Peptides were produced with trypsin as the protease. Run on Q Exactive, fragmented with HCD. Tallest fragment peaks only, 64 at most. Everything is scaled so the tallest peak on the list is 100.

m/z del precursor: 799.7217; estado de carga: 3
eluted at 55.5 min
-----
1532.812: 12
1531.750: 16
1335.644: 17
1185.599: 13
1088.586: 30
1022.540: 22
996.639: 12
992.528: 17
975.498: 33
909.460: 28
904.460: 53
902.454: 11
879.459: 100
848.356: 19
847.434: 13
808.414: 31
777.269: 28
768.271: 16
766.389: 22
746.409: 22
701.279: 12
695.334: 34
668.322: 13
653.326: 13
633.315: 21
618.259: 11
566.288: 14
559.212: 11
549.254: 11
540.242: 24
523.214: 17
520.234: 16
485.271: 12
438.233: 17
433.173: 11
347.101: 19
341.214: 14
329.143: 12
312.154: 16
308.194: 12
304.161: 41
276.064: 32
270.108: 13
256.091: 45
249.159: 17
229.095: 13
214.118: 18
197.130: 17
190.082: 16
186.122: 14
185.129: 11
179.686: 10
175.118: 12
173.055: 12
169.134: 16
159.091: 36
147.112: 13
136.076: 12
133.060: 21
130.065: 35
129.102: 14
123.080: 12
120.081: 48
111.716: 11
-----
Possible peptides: {"DC(cam)ATGITFPVDNNIALEQGYAK": "99%"}
Modified residues: carbamidomethylation on C2; Calculated mass: 2396.1318 Da; Cleavages seen: 13 of 21; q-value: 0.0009; Observed mass: 2396.143 Da; Order not fixed by the main ion series: D1-C2, G5-I6, T7-F8, P9-V10, D11-N13, G19-A21
Annotation: 120.081 [F immonium] | 129.102 [y1-H2O] | 136.076 [Y immonium] | 147.112 [y1] | 276.064 [b2] | 312.154 [internal PVD] | 329.143 [internal VDN] | 347.101 [b3] | 438.233 [y4] | 540.242 [internal PVDNN] | 566.288 [y5] | 618.259 [b6] | 653.326 [internal PVDNNI] | 668.322 [y12²⁺] | 695.334 [y6] | 701.279 [b7-H2O] | 766.389 [y14²⁺] | 808.414 [y7] | 848.356 [b8-H2O] | 879.459 [y8] | 975.498 [y18²⁺] | 992.528 [y9] | 1088.586 [y10-H2O] | 1335.644 [y12] | 1531.750 [y14]